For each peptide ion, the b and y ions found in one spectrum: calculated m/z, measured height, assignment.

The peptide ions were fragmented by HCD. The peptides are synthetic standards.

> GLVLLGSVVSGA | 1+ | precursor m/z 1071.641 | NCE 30
171.1128 / 7% "b(2)"
270.1812 / 100% "b(3)"
333.1768 / 13% "y(4)"
383.2653 / 87% "b(4)"
496.3493 / 34% "b(5)"
553.3708 / 23% "b(6)"
576.2988 / 7% "y(7)"
640.4028 / 26% "b(7)"
689.3828 / 7% "y(8)"
739.4713 / 8% "b(8)"

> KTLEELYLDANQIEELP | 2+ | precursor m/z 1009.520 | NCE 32
116.0706 / 76% "y(1)"
229.1547 / 59% "y(2)"
343.2340 / 8% "b(3)"
472.2766 / 17% "b(4)"
553.2924 / 20% "b(9)^2"
588.8110 / 14% "b(10)^2"
601.3192 / 42% "b(5)"
645.8325 / 36% "b(11)^2"
709.8618 / 100% "b(12)^2"
714.4033 / 77% "b(6)"
766.4037 / 27% "b(13)^2"
877.4666 / 73% "b(7)"
895.4464 / 11% "b(15)^2"
990.5506 / 62% "b(8)"
1105.5775 / 42% "b(9)"
1176.6146 / 28% "b(10)"
1290.6576 / 22% "b(11)"
1418.7162 / 26% "b(12)"

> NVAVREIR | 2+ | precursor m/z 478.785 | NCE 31
175.1190 / 35% "y(1)"
214.1186 / 22% "b(2)"
285.1557 / 9% "b(3)"
288.2030 / 100% "y(2)"
372.2298 / 7% "y(6)^2"
384.2242 / 1% "b(4)"
417.2456 / 6% "y(3)"
421.7640 / 6% "y(7)^2"
540.3253 / 14% "b(5)"
669.3679 / 66% "b(6)"
672.4152 / 1% "y(5)"
743.4523 / 9% "y(6)"
782.4519 / 14% "b(7)"

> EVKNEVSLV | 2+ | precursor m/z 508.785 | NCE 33
118.0863 / 100% "y(1)"
229.1183 / 13% "b(2)"
231.1703 / 72% "y(2)"
357.2133 / 7% "b(3)"
471.2562 / 30% "b(4)"
600.2988 / 38% "b(5)"
699.3672 / 19% "b(6)"
786.3992 / 46% "b(7)"
788.4512 / 17% "y(7)"
899.4833 / 9% "b(8)"

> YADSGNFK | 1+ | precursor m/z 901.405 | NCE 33
147.1128 / 15% "y(1)"
235.1077 / 19% "b(2)"
294.1812 / 54% "y(2)"
350.1347 / 27% "b(3)"
408.2242 / 32% "y(3)"
437.1667 / 11% "b(4)"
465.2456 / 43% "y(4)"
494.1881 / 12% "b(5)"
552.2776 / 100% "y(5)"
608.2311 / 22% "b(6)"
667.3046 / 43% "y(6)"
738.3417 / 17% "y(7)"
755.2995 / 15% "b(7)"

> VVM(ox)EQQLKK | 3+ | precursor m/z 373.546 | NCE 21
147.1128 / 5% "y(1)"
199.1441 / 12% "b(2)"
275.2078 / 3% "y(2)"
387.2294 / 5% "y(6)^2"
388.2918 / 2% "y(3)"
460.7471 / 100% "y(7)^2"
510.2813 / 70% "y(8)^2"
516.3504 / 2% "y(4)"
644.4090 / 4% "y(5)"
773.4516 / 4% "y(6)"

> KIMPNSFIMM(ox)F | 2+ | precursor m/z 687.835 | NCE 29
166.0863 / 30% "y(1)"
242.1863 / 7% "b(2)"
313.1216 / 100% "y(2)"
373.2268 / 57% "b(3)"
409.7151 / 4% "b(7)^2"
444.1621 / 56% "y(3)"
466.2571 / 14% "b(8)^2"
531.7773 / 14% "b(9)^2"
557.2462 / 7% "y(4)"
584.3225 / 4% "b(5)"
605.2950 / 12% "b(10)^2"
671.3545 / 8% "b(6)"
704.3146 / 3% "y(5)"
791.3466 / 4% "y(6)"
818.4229 / 36% "b(7)"
931.5070 / 86% "b(8)"
1002.4423 / 40% "y(8)"
1062.5475 / 78% "b(9)"
1133.4828 / 5% "y(9)"
1209.5829 / 12% "b(10)"

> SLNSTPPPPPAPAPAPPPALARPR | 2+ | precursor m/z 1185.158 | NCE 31
175.1190 / 3% "y(1)"
201.1234 / 3% "b(2)"
272.1717 / 9% "y(2)"
315.1663 / 3% "b(3)"
402.1983 / 1% "b(4)"
428.2728 / 1% "y(3)"
655.8882 / 2% "y(13)^2"
697.3515 / 3% "b(7)"
739.9332 / 2% "y(15)^2"
788.4595 / 11% "y(16)^2"
794.4043 / 2% "b(8)"
836.9859 / 41% "y(17)^2"
885.5123 / 25% "y(18)^2"
934.0387 / 100% "y(19)^2"
974.5894 / 12% "y(9)"
984.5625 / 5% "y(20)^2"
1028.0785 / 4% "y(21)^2"
1059.5470 / 1% "b(11)"
1085.1000 / 2% "y(22)^2"
1142.6793 / 6% "y(11)"
1310.7692 / 8% "y(13)"
1478.8590 / 4% "y(15)"
1575.9119 / 6% "y(16)"
1672.9646 / 5% "y(17)"
1770.0173 / 5% "y(18)"
1867.0701 / 4% "y(19)"

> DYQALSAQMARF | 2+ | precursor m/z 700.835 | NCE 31
279.0975 / 25% "b(2)"
322.1874 / 11% "y(2)"
393.2245 / 11% "y(3)"
407.1561 / 44% "b(3)"
462.2420 / 2% "y(8)^2"
478.1932 / 44% "b(4)"
524.2650 / 16% "y(4)"
591.2773 / 8% "b(5)"
652.3235 / 21% "y(5)"
678.3093 / 3% "b(6)"
723.3607 / 33% "y(6)"
810.3927 / 100% "y(7)"
923.4767 / 54% "y(8)"
994.5139 / 55% "y(9)"
1122.5724 / 12% "y(10)"

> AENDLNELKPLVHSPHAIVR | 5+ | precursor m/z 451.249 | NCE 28
175.1190 / 10% "y(1)"
201.0870 / 34% "b(2)"
229.6579 / 1% "y(4)^2"
274.1874 / 10% "y(2)"
298.1874 / 15% "y(5)^2"
306.1752 / 7% "y(8)^3"
315.1299 / 1% "b(3)"
339.1980 / 2% "y(9)^3"
346.7137 / 17% "y(6)^2"
387.2714 / 9% "y(3)"
390.2298 / 11% "y(7)^2"
409.2437 / 35% "y(11)^3"
430.1569 / 6% "b(4)"
451.9420 / 11% "y(12)^3"
458.3085 / 20% "y(4)"
458.7592 / 26% "y(8)^2"
489.6367 / 6% "y(13)^3"
508.2934 / 14% "y(9)^2"
532.6509 / 9% "y(14)^3"
553.2897 / 1% "b(15)^3"
562.7828 / 1% "b(10)^2"
564.8354 / 8% "y(10)^2"
570.6652 / 48% "y(15)^3"
595.3674 / 5% "y(5)"
608.3599 / 27% "y(16)^3"
613.3618 / 100% "y(11)^2"
646.7021 / 19% "y(17)^3"
677.4093 / 12% "y(12)^2"
684.7165 / 2% "y(18)^3"
692.4202 / 43% "y(6)"
733.9514 / 9% "y(13)^2"
779.4523 / 21% "y(7)"
798.4727 / 2% "y(14)^2"
855.4941 / 2% "y(15)^2"
916.5112 / 10% "y(8)"
1015.5796 / 3% "y(9)"
1225.7164 / 1% "y(11)"